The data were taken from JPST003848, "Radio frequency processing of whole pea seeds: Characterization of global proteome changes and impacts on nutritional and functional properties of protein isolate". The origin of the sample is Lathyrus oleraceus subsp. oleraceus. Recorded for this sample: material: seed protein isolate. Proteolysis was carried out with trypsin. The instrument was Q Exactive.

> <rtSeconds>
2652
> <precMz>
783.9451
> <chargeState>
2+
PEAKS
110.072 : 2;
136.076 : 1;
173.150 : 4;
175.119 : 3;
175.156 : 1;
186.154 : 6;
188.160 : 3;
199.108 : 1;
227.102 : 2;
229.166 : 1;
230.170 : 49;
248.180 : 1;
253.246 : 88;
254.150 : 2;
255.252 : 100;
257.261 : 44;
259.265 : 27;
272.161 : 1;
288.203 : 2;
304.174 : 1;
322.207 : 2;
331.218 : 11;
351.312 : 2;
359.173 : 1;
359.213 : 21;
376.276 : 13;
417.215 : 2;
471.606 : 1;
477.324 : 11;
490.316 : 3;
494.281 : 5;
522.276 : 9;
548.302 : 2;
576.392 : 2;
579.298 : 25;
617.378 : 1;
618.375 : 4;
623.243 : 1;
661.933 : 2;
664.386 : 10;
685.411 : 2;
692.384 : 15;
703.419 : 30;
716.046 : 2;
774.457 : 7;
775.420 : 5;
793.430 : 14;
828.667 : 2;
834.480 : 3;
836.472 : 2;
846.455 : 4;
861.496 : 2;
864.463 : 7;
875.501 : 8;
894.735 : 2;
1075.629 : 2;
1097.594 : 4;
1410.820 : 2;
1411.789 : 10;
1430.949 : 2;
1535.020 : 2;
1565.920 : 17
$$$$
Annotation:
  376.276 y1 +K[TMT6plex]
  477.324 y2 +T
  703.419 y4 +PE
  774.457 y5 +A
  875.501 y6 +T
  359.213 b1 +[TMT6plex]-E
  522.276 b2 +Y
  579.298 b3 +G
  692.384 b4 +I
  793.430 b5 +T
  864.463 b6 +A
  685.411 y4-H2O
  846.455 b6-H2O
  331.218 a1
  494.281 a2
  664.386 a4
  836.472 a6
  254.150 internal-GIT-H2O
  272.161 internal-GIT
  136.076 imm. Y
  230.170 intact tag
Top hit: [TMT6plex]-EYGITAPETK[TMT6plex] (confident)
PTMs: a TMT 6/10/11-plex tag on the N-terminus and a TMT 6/10/11-plex tag on K10
Monoisotopic mass: 1565.8707 Da
Precursor mass error: +3.2 ppm
Species: Pisum sativum
Neutral mass: 1565.876 Da
Order not fixed by the main ion series: P7-E8